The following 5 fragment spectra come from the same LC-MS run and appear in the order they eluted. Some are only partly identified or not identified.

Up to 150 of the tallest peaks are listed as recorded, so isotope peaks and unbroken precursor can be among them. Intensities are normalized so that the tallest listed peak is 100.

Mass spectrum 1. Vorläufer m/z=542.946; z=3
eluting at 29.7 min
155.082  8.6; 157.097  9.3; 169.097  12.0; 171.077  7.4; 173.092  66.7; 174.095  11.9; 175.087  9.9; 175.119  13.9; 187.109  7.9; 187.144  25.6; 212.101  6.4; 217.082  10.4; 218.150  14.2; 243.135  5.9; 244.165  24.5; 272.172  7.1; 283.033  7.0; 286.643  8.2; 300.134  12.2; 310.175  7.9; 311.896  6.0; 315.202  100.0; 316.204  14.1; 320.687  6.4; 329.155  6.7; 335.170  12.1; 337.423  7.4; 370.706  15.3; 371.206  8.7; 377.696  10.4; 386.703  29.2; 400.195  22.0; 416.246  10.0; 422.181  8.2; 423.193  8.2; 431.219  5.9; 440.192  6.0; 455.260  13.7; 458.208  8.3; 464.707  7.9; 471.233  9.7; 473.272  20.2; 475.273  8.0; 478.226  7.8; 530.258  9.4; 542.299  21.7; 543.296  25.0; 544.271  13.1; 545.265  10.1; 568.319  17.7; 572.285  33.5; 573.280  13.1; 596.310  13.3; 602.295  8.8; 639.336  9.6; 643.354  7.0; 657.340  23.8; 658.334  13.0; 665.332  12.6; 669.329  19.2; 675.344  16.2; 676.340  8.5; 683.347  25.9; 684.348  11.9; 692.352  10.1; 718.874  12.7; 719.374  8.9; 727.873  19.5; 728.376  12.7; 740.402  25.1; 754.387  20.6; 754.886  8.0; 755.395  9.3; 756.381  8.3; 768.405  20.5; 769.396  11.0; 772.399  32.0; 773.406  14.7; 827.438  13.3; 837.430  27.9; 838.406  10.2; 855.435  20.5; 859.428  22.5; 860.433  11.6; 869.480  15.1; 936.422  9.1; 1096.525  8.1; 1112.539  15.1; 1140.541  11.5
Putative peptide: TAAGRDPVSPW[Oxidation]GTPAK
Confidence in the match: likely
Peak identities:
* 155.082 = b2-H2O
* 169.097 = int. PA
* 173.092 = b2
* 174.095 = b2 iso1
* 187.109 = int. VS
* 218.150 = y2
* 286.643 = b6^2+
* 300.134 = int. PW[Oxidation]
* 315.202 = y3
* 316.204 = y3 iso1
* 329.155 = int. GRD
* 335.170 = b7^2+
* 377.696 = y7-H2O^2+
* 386.703 = y7^2+
* 400.195 = int. AGRD
* 416.246 = y4
* 455.260 = y5-H2O
* 471.233 = y9-NH3^2+
* 473.272 = y5
* 572.285 = b6
* 657.340 = y6-H2O
* 669.329 = b7
* 675.344 = y6
* 683.347 = y13-H2O^2+
* 692.352 = y13^2+
* 718.874 = y14-H2O^2+
* 719.374 = y14-H2O^2+ iso1
* 727.873 = y14^2+
* 728.376 = y14^2+ iso1
* 740.402 = a8
* 754.387 = y7-H2O
* 755.395 = y7-H2O iso1
* 768.405 = b8
* 772.399 = y7
* 773.406 = y7 iso1
* 827.438 = a9
* 837.430 = b9-H2O
* 838.406 = b9-NH3
* 855.435 = b9
* 859.428 = y8
* 860.433 = y8 iso1

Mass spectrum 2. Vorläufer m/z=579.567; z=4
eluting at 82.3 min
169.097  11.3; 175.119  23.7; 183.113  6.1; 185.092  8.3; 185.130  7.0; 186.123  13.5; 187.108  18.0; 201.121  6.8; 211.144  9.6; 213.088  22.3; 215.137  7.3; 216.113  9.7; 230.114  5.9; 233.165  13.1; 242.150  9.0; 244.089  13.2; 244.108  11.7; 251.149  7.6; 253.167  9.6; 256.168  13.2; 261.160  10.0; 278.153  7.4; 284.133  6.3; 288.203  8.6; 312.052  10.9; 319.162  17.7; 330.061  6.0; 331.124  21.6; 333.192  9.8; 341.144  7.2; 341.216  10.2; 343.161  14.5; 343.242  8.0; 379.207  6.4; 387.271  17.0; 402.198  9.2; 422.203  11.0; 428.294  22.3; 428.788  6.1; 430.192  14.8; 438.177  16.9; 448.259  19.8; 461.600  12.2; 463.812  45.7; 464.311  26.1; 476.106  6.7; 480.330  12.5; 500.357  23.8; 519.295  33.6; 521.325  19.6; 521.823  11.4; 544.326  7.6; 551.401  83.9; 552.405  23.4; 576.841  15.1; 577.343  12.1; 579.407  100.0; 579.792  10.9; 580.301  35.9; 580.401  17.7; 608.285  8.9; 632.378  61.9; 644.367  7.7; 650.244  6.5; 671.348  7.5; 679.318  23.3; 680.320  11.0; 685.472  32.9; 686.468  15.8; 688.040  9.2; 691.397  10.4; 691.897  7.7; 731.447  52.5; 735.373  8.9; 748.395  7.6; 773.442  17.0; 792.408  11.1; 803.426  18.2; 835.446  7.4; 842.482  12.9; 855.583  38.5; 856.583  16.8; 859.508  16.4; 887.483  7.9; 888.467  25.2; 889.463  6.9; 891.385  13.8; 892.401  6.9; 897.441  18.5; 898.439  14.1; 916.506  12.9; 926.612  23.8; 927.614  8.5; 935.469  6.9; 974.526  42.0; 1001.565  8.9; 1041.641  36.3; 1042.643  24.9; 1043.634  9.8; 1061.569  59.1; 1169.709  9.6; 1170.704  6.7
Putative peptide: AAIAGLHGENPDQNAGIK[Carboxymethyl]IVLR
Confidence in the match: toss-up
Peak identities:
* 175.119 = y1
* 256.168 = b3
* 288.203 = y2
* 387.271 = y3
* 428.788 = y7^2+
* 500.357 = y4
* 521.325 = y9^2+
* 521.823 = y9^2+ iso1
* 576.841 = y10-NH3^2+
* 577.343 = y10-NH3^2+ iso1
* 691.397 = b8
* 1041.641 = y9
* 1042.643 = y9 iso1
* 1169.709 = y10
* 1170.704 = y10 iso1

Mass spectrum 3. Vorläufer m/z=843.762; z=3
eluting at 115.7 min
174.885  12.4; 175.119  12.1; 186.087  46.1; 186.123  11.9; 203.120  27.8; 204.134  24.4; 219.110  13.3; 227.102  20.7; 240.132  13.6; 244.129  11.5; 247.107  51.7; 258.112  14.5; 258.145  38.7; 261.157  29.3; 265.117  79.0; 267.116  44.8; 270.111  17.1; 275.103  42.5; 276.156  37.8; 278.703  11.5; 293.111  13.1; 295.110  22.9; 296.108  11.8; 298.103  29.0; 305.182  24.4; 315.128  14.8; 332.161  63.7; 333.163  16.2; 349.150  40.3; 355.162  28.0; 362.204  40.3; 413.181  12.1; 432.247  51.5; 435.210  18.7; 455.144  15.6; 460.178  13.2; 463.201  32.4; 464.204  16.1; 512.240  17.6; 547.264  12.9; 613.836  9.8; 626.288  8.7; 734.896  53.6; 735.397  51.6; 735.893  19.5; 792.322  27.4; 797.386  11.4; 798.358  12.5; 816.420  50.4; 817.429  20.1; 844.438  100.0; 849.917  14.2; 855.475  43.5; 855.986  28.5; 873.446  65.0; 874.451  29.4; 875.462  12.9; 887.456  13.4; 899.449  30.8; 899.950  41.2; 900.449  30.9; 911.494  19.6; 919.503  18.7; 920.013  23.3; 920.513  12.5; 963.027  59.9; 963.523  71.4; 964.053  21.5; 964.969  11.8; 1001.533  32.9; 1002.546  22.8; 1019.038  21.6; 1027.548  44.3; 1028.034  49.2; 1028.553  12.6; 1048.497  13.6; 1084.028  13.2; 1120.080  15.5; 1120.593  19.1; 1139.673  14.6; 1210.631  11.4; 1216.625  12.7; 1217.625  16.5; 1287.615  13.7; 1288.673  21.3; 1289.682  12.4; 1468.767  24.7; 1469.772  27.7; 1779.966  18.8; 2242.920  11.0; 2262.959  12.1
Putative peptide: LGVPAYMVDDPEQLKPEWVTGK[Carbamidomethyl]
Confidence in the match: long shot
Peak identities:
* 186.123 = y1-H2O
* 204.134 = y1
* 244.129 = y2-NH3
* 261.157 = y2
* 362.204 = y3
* 734.896 = y12^2+
* 735.397 = y12^2+ iso1
* 735.893 = y12^2+ iso2
* 849.917 = y14^2+
* 873.446 = y7
* 874.451 = y7 iso1
* 875.462 = y7 iso2
* 899.449 = y15^2+
* 899.950 = y15^2+ iso1
* 900.449 = y15^2+ iso2
* 964.969 = y16^2+
* 1001.533 = y8
* 1287.615 = b12
* 1468.767 = y12
* 1469.772 = y12 iso1

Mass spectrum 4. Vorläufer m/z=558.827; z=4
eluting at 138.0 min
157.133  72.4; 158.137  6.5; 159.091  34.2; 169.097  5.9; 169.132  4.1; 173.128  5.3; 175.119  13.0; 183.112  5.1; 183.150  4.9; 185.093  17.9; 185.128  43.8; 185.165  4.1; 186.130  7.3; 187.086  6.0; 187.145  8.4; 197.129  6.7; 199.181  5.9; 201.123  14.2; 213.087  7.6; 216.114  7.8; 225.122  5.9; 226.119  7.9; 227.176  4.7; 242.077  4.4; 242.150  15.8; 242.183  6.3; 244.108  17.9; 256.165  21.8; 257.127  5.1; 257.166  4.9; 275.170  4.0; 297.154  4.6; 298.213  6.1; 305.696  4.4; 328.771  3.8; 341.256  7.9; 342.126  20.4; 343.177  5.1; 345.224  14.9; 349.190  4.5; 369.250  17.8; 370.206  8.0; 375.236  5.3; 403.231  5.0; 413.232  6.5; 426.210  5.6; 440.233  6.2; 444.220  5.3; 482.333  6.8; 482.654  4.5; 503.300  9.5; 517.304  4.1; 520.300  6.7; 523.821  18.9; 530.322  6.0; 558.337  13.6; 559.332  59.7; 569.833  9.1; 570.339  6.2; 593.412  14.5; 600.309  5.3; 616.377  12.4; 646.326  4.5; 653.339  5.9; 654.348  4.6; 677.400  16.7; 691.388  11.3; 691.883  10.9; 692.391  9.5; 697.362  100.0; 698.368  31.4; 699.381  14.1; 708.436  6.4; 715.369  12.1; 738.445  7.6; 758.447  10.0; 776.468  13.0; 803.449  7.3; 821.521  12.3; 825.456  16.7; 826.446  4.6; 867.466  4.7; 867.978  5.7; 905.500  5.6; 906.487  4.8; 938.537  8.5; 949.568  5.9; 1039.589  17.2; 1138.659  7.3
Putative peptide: AIAILQQIGWVTLKPGT[Dehydrated]DAVR
Confidence in the match: toss-up
Runners-up: AIAILQQIGWVTLKPGTD[Dehydrated]AVR, long shot
Localization is not certain.
Peak identities (first sequence):
* 157.133 = a2
* 158.137 = a2 iso1
* 159.091 = immonium W
* 173.128 = int. VT-CO
* 175.119 = y1
* 183.112 = int. VT-H2O
* 185.128 = b2
* 186.130 = b2 iso1
* 199.181 = int. IL-CO
* 201.123 = int. VT
* 216.114 = int. GW-CO
* 227.176 = int. IL
* 242.150 = int. LQ
* 244.108 = int. GW
* 256.165 = b3
* 257.127 = int. QQ
* 257.166 = b3 iso1
* 298.213 = int. IAI
* 341.256 = a4
* 343.177 = int. GWV
* 345.224 = y3
* 369.250 = b4
* 370.206 = int. LQQ
* 413.232 = y8^2+
* 444.220 = int. GWVT
* 482.333 = b5
* 520.300 = y10^2+
* 569.833 = y11^2+
* 570.339 = y11^2+ iso1
* 600.309 = y6
* 691.388 = y13^2+
* 697.362 = y7
* 698.368 = y7 iso1
* 738.445 = b7
* 825.456 = y8
* 867.466 = y16-NH3^2+
* 938.537 = y9
* 1039.589 = y10
* 1138.659 = y11

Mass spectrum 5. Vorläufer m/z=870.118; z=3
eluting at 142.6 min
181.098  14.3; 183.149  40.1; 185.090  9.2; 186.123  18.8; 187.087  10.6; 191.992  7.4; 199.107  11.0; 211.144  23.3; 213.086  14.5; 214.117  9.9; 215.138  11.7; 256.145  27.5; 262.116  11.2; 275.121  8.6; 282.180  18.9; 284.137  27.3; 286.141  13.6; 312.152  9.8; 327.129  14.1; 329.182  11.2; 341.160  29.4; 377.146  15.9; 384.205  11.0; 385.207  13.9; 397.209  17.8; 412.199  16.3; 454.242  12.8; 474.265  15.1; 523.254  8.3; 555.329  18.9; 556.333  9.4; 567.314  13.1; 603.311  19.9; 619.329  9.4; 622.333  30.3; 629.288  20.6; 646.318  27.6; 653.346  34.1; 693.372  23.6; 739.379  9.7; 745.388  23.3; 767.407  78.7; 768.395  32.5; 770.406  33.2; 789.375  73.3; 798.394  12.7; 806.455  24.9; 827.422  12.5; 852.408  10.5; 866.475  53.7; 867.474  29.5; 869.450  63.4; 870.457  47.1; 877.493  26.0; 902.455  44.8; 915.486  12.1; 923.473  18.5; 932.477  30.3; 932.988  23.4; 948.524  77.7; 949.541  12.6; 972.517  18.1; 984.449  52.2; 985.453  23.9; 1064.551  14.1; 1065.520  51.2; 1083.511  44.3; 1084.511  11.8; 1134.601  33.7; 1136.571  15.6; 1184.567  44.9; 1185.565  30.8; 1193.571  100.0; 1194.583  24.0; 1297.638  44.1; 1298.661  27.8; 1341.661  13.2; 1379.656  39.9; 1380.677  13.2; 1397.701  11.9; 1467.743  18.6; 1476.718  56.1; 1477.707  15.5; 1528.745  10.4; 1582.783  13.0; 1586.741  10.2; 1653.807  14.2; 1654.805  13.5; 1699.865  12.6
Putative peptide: VGLDFNVPIAN[Deamidated]GILTVDTDAQAHAR
Confidence in the match: very likely
Peak identities:
* 282.180 = int. PIA
* 286.141 = int. GLD
* 377.146 = int. DFN
* 385.207 = b4
* 397.209 = int. PIAN[Deamidated]
* 454.242 = y4
* 567.314 = int. PIAN[Deamidated]GI
* 629.288 = b6-NH3
* 646.318 = b6
* 653.346 = y6
* 745.388 = b7
* 827.422 = y16^2+
* 852.408 = y8-NH3
* 923.473 = y18-H2O^2+
* 932.477 = y18^2+
* 984.449 = y9
* 985.453 = y9 iso1
* 1065.520 = y10-H2O
* 1083.511 = y10
* 1084.511 = y10 iso1
* 1184.567 = y11
* 1185.565 = y11 iso1
* 1297.638 = y12
* 1467.743 = y14
* 1582.783 = y15
* 1653.807 = y16
* 1654.805 = y16 iso1

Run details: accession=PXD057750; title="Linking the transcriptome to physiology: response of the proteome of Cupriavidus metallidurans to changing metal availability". The sample is from Cupriavidus metallidurans CH34. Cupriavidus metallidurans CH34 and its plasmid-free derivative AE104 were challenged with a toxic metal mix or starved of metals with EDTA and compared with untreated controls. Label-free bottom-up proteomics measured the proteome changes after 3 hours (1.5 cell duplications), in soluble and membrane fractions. Sample conditions: medium: Tris-buffered mineral salt medium with sodium gluconate. Protease for the digest: trypsin. The mass spectrometer used was Orbitrap Exploris 480, with HCD as the fragmentation method.